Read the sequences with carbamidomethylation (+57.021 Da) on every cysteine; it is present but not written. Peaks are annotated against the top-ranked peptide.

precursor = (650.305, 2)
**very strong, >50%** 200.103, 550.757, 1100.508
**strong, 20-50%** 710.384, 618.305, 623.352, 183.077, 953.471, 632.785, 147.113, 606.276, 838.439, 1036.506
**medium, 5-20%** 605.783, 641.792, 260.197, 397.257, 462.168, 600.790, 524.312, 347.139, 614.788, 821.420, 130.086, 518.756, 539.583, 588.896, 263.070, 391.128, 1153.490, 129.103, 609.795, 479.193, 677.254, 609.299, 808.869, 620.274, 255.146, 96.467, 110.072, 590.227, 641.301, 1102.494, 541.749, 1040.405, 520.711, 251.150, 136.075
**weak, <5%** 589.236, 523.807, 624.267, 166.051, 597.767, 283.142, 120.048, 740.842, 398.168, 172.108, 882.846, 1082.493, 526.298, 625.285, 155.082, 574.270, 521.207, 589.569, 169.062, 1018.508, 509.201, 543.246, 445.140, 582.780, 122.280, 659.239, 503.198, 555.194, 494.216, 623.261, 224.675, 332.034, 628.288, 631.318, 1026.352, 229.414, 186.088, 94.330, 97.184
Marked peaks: y1 = 147.113; y2 = 260.197; y3 = 397.257; y4 = 526.298; y5 = 623.352; y6 = 710.384; y7 = 838.439; y8 = 953.471; y9 = 1100.508; y9 2+ = 550.757; y10 2+ = 614.788; b2 = 200.103; b3 = 347.139; b4 = 462.168; b5 = 590.227; b6 = 677.254; b9 = 1040.405; b9 2+ = 520.711; b10 = 1153.490; y1-H2O = 129.103; y1-NH3 = 130.086; y7-NH3 = 821.420; y9-CH4SO = 1036.506; y9-H2O = 1082.493; y9-CH4SO 2+ = 518.756; y9-H2O 2+ = 541.749; y10-H2O 2+ = 605.783; y10-NH3 2+ = 606.276; b2-NH3 = 183.077; b3-CH4SO = 283.142; b4-CH4SO = 398.168; b4-NH3 = 445.140; b6-H2O = 659.239; a2 = 172.108; p-CH4SO 2+ = 618.305; p-H2O 2+ = 641.301; p-NH3 2+ = 641.792; internal HI = 251.150; internal M[Oxidation]D = 263.070; internal QM[Oxidation]D = 391.128; H immonium = 110.072
Peptide candidates: {"AQM[Oxidation]DQSPEHIK": "99%"}
Mods: oxidation on M3 | Elemental formula: C53H86N16O20S | Calculated mass: 1298.5925 Da | Matched intensity: 76% | Backbone bonds with an ion: 10 of 10 | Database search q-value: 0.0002 | Residues whose order the peaks leave open: none

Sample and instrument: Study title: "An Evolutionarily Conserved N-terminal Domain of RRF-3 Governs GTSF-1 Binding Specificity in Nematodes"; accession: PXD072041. Species listed for the study: Caenorhabditis briggsae and Pristionchus pacificus. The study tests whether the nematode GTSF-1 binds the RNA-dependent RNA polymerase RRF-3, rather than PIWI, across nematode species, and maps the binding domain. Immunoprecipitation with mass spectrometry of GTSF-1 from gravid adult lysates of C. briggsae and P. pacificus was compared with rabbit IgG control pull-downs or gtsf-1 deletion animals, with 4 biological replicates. Sample details: material: whole animals (gravid adults); genotype: wild type; treatment: IgG control (rabbit IgG); time: adult; extract: immunoprecipitation. Digested with trypsin. The peptide ions were fragmented by HCD; the mass spectrometer was Q Exactive Plus.